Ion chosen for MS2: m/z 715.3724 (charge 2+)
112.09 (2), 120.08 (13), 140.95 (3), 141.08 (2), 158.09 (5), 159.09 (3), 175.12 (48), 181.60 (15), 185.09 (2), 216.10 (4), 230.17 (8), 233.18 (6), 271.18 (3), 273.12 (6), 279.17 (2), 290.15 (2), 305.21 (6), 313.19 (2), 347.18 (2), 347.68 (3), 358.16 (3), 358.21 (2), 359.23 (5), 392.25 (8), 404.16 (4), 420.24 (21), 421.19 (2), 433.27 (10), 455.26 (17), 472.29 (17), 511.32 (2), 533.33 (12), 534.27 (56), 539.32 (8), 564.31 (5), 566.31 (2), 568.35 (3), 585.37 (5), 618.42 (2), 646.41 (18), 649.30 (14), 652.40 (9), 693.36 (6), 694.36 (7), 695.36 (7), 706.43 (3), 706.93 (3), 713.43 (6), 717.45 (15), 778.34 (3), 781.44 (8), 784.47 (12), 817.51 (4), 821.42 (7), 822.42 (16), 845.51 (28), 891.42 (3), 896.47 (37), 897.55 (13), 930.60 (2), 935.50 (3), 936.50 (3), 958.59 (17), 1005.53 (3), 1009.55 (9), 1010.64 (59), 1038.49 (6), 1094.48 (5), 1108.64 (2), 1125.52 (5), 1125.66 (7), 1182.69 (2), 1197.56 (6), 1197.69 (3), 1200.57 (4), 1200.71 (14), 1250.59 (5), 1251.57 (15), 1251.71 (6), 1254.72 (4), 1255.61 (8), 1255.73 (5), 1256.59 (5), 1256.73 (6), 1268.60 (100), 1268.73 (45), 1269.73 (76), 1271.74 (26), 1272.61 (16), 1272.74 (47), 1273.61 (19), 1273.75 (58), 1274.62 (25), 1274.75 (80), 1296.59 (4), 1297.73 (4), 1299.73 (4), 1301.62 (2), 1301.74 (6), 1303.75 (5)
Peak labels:
y1 +R	175.12
y2 +D	290.15
y3 +M	421.19
y4 +L	534.27
y5 +D	649.30
y6 +E	778.34
y7 +L	891.42
y8 +F	1038.49
b1 +(+304.21)-S	392.25
b2 +F	539.32
b3 +L	652.40
b4 +E	781.44
b5 +D	896.47
b6 +L	1009.55
b8 +MD	1255.61
y1-NH3	158.09
y2-NH3	273.12
y3-NH3	404.16
a2	511.32
R-NH3 immonium	112.09
F immonium	120.08
whole tag	305.21
Best candidate: (+304.21)-SFLEDLMDR
Probability correct: 99%
Elemental formula: C56[13C]7H101N13[15N]2O20S
Monoisotopic mass: 1428.7244 Da
Explained intensity: 20%
Bond coverage: 8 of 8
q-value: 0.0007
Peptide ends: one end was not made by the enzyme

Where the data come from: Source organism: Mus musculus. Conditions of this sample: multiplex: pooled TMTpro-16plex channels of mixed experimental conditions. The peptides come from proteins digested with trypsin. Instrument and fragmentation method: Orbitrap Eclipse, HCD.